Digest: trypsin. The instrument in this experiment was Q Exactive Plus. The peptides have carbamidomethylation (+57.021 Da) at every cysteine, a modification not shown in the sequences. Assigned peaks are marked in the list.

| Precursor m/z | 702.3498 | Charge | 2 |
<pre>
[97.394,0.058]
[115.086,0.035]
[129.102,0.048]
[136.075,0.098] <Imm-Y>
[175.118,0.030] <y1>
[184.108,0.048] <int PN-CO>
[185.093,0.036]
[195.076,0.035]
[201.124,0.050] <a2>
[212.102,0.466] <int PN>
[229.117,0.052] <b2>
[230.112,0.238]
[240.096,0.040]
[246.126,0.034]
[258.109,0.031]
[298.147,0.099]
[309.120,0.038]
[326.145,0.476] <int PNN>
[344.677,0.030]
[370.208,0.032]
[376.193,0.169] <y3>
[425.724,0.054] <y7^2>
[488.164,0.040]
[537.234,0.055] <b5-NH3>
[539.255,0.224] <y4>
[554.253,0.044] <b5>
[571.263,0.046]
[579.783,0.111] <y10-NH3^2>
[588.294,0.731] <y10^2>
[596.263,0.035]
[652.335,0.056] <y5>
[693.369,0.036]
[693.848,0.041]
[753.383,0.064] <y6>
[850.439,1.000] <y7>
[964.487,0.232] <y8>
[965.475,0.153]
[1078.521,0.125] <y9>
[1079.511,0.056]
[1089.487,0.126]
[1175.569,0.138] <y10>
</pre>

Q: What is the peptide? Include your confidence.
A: LDPNNPTLYSNR (very high)

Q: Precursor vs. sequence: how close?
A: m/z calculated: 702.3493. Resulting error: +0.7 ppm.

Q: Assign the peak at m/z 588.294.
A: It is y10^2 at m/z 588.294: the last 10 residues (PNNPTLYSNR), charge 2+.

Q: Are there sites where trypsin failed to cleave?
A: No.

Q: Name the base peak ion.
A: m/z 850.439 is assigned as y7, that is, the last 7 residues (PTLYSNR), charge 1+.